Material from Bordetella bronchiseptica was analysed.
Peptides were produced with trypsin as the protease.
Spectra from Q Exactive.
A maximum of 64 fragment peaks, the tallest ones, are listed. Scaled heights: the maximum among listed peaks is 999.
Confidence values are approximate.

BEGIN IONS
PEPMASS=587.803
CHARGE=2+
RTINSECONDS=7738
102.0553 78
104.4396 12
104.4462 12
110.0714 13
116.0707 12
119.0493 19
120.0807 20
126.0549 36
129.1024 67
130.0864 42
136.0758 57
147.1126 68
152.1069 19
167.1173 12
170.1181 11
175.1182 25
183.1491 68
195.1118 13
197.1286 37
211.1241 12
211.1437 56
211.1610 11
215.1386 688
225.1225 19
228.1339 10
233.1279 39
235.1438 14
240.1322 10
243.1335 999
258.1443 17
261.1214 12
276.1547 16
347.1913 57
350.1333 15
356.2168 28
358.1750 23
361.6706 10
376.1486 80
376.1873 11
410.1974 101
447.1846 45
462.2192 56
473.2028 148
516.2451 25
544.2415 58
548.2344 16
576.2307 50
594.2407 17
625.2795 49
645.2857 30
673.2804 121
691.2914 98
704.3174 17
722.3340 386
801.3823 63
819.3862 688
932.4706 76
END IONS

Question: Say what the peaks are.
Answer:
b2 243.1335
a2 215.1386
y7 819.3862
y6 722.3340
int(PPYD) 473.2028
int(PPYDAE) 673.2804
y7 2+ 410.1974
int(PYD) 376.1486
imm. E 102.0553
y8 932.4706
int(LP-CO) 183.1491
y1 147.1126
y1-H2O 129.1024
y7-H2O 801.3823
int(PPYDA) 544.2415
y3 347.1913
imm. Y 136.0758
y4 462.2192
int(LP) 211.1437
int(PYDAE) 576.2307
y5 625.2795
int(PYDA) 447.1846
y1-NH3 130.0864
int(PY-CO) 233.1279
b3 356.2168
int(PPY) 358.1750
b2-H2O 225.1225
y6-H2O 704.3174
y2-H2O 258.1443
y2 276.1547
int(YDA) 350.1333
int(PP) 195.1118
int(PP-CO) 167.1173
int(PY) 261.1214
y6 2+ 361.6706

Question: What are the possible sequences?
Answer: LELPPYDAEK
Est. probability: 99%